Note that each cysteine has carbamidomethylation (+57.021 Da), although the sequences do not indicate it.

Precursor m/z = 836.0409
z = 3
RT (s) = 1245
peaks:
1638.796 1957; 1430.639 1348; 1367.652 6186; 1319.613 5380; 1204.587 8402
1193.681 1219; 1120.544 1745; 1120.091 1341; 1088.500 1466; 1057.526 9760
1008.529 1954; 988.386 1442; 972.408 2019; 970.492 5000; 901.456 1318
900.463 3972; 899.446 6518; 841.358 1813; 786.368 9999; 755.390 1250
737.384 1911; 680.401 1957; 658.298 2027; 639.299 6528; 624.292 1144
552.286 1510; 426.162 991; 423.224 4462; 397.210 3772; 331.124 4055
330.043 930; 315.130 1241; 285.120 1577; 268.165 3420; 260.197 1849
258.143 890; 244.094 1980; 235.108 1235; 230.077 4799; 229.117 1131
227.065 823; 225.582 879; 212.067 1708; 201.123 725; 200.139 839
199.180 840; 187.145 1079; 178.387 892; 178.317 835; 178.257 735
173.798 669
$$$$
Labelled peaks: 423.22 is y3, 639.30 is y5, 786.37 is y6, 899.45 is y7, 970.49 is y8, 1057.53 is y9, 1204.59 is y10, 1319.61 is y11, 1088.50 is y19^2+, 230.08 is b2, 331.12 is b3, 258.14 is y2-H2O, 1430.64 is y12-NH3, 212.07 is b2-H2O, 841.36 is b8-H2O, 235.11 is internal FS, 244.09 is internal QD, 315.13 is internal AQD
Interpretation: DNTPGCTLEAQDFSALFSEFEK
Confidence: 0.99
Chemical formula: C109H160N26O40S
Precursor mass error: +0.1 ppm
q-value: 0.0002
Observed mass: 2505.101 Da
Order not fixed by the main ion series: D1-N2, P4-Q11, S18-E19, F20-K22

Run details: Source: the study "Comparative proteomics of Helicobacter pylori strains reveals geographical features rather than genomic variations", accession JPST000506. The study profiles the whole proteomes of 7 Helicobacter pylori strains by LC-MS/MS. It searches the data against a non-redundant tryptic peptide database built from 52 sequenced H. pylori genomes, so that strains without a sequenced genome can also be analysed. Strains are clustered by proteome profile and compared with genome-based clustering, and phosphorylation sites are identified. Digestion was done with trypsin.